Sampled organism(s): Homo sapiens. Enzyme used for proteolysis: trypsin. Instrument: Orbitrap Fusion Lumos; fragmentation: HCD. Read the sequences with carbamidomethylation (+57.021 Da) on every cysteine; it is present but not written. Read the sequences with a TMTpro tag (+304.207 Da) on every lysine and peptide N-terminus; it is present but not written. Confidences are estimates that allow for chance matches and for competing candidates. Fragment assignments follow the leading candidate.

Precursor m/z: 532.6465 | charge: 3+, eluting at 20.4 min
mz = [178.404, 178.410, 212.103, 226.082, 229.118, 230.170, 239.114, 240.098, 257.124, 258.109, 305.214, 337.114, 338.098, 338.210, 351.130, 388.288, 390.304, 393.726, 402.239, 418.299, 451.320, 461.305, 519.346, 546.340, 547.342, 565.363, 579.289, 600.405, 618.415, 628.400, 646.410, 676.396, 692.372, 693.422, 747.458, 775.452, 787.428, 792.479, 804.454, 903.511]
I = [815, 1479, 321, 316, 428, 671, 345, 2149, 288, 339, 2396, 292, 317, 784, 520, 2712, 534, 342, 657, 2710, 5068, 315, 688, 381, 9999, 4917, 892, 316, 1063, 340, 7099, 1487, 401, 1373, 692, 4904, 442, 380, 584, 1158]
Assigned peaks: y1 at 451.320, y2 at 565.363, y3 at 693.422, b1 at 418.299, b2 at 547.342, b3 at 646.410, b4 at 775.452, b5 at 903.511, y3-17 at 676.396, y4-17 at 804.454, b3-18 at 628.400, a1 at 390.304, a2 at 519.346, a3 at 618.415, a4 at 747.458, internal EV at 229.118, internal EQ-18 at 240.098, internal QQ at 257.124, internal EQ at 258.109, tag ion at 305.214
Likeliest peptide: LEVEQQNK
Confidence in the match: 99%
Chemical formula: C57[13C]14H120N14[15N]4O22 | Monoisotopic mass: 1594.9176 Da | Precursor mass error: +0.1 ppm | Bond coverage: 7 of 7 | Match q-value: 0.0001 | From protein: Unconventional myosin-XVIIIa (MYO18A, Q92614) | Species: Homo sapiens | Observed mass: 1594.918 Da | Stretches of unproven order: none